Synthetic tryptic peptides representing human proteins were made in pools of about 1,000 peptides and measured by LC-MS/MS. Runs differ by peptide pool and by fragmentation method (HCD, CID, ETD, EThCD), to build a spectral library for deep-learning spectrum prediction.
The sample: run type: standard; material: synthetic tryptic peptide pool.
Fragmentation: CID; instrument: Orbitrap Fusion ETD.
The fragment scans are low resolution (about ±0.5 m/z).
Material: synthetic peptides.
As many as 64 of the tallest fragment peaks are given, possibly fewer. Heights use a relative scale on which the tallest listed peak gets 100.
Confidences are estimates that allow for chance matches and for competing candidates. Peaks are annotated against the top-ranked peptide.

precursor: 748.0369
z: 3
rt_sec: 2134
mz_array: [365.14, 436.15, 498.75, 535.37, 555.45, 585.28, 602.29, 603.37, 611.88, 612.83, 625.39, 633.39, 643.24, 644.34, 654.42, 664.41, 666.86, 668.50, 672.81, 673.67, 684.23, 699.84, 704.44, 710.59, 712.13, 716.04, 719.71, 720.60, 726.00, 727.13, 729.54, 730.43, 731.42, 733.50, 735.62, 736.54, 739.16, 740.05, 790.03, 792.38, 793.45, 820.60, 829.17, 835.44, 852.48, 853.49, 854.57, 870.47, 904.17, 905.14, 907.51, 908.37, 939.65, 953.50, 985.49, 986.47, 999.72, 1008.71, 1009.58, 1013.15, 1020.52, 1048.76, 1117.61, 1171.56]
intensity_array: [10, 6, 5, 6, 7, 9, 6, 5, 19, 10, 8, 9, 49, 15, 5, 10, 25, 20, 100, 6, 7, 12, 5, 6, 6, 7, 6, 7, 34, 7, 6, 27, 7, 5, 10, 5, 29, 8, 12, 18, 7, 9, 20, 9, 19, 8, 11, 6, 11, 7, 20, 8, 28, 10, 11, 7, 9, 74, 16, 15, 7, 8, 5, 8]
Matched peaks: 365.14: y3 +FAK; 436.15: y4 +A; 535.37: y5 +V; 664.41: y6 +E; 735.62: y7 +A; 792.38: y8 +G; 907.51: y9 +D; 1020.52: y10 +L; 654.42: y13 2+ +SAE; 712.13: y14 2+ +D; 1008.71: y20 2+; 672.81: y20 3+; 733.50: b7; 820.60: b8 +S; 611.88: b12 2+; 668.50: b13 2+ +L; 726.00: b14 2+ +D; 790.03: b16 2+ +GA; 854.57: b17 2+ +E; 904.17: b18 2+ +V; 939.65: b19 2+ +A; 1013.15: b20 2+ +F; 1048.76: b21 2+ +A; 999.72: y20-H2O 2+; 736.54: y7 isotope; 793.45: y8 isotope; 908.37: y9 isotope
Peptide: LLPSANHSDSAELDGAEVAFAK (99%)
Molecular formula: C97H152N26O35 | Theoretical neutral mass: 2241.0913 Da | Mass error: -1.1 ppm | Matched intensity: 53% | Backbone bonds with an ion: 14 of 21 | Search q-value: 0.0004 | Measured neutral mass: 2241.089 Da | Residues the ladder does not order: P3-H7, S10-E12